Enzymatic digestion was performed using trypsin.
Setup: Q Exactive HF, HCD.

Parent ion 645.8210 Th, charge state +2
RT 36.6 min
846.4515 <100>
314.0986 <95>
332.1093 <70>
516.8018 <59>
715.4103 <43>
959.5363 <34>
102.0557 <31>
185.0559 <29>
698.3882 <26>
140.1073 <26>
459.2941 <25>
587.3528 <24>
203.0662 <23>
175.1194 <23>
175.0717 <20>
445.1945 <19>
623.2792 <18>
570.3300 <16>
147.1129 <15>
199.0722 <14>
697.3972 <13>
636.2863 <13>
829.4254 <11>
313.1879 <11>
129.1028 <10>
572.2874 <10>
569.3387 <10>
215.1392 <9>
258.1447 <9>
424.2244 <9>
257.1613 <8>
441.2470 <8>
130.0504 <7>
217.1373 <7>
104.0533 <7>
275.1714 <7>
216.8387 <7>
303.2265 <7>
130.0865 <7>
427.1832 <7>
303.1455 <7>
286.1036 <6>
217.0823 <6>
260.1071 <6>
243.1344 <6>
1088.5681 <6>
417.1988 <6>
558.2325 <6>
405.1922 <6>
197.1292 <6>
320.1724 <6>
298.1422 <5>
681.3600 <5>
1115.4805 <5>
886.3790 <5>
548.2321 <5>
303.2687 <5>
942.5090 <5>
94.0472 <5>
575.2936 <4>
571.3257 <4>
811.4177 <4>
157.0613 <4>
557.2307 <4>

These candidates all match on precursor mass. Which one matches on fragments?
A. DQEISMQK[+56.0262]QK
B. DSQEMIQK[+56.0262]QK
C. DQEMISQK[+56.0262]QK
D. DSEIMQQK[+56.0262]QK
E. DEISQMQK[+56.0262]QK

Best fit: D
Matched b and y ion counts: 4 for A, 6 for B, 4 for C, 11 for D and 6 for E.

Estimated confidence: 0.90
Peak assignments:
immonium E: 102.0557
immonium M: 104.0533
y1-H2O: 129.1028
y1-NH3: 130.0865
y1: 147.1129
a2: 175.0717
b2-H2O: 185.0559
internal SE-H2O: 199.0722
b2: 203.0662
internal EI-CO: 215.1392
internal SE: 217.0823
internal EI: 243.1344
y2-H2O: 257.1613
y2-NH3: 258.1447
internal MQ: 260.1071
y2: 275.1714
internal QK[+56.0262]: 313.1879
b3-H2O: 314.0986
b3: 332.1093
a4: 417.1988
b4-H2O: 427.1832
internal QQK[+56.0262]: 441.2470
b4: 445.1945
y3: 459.2941
y4-H2O: 569.3387
y4-NH3: 570.3300
internal MQQK[+56.0262]: 572.2874
y4: 587.3528
y5-NH3: 698.3882
y5: 715.4103
y6-NH3: 829.4254
y6: 846.4515
y7-NH3: 942.5090
y7: 959.5363
y8: 1088.5681